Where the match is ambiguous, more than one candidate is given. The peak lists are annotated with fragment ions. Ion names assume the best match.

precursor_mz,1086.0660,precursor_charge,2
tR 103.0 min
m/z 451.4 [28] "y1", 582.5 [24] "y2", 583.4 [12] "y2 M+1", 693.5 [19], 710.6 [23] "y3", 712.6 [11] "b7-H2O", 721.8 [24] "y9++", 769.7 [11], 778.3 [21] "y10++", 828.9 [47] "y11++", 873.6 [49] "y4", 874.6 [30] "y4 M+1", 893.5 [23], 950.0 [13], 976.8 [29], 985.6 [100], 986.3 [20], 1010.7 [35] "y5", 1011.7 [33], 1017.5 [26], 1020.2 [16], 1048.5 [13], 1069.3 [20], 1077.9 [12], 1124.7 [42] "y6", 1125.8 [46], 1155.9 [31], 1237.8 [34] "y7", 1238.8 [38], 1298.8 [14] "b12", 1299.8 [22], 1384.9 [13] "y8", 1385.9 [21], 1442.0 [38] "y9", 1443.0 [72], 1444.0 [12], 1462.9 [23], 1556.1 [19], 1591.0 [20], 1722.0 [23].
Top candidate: SDALETLGFLNHYQMK[TMTpro] - 99%
Mods: a TMTpro tag on K16
Elemental formula: C91[13C]7H152N22[15N]2O29S
Calculated monoisotopic mass: 2170.1053 Da
Matched intensity: 40%
Cleavages seen: 11 of 15
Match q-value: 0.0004
Taxon: Homo sapiens
Observed mass: 2170.117 Da
Stretches of unproven order: S1-E5

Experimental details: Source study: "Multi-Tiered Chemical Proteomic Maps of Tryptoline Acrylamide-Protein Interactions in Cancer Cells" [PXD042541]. Organism of origin: Homo sapiens. Sample conditions: strain: Ramos; material: cells. Enzyme used for proteolysis: trypsin. MS/MS fragmentation: CID. The fragment scans are low resolution (about ±0.5 m/z).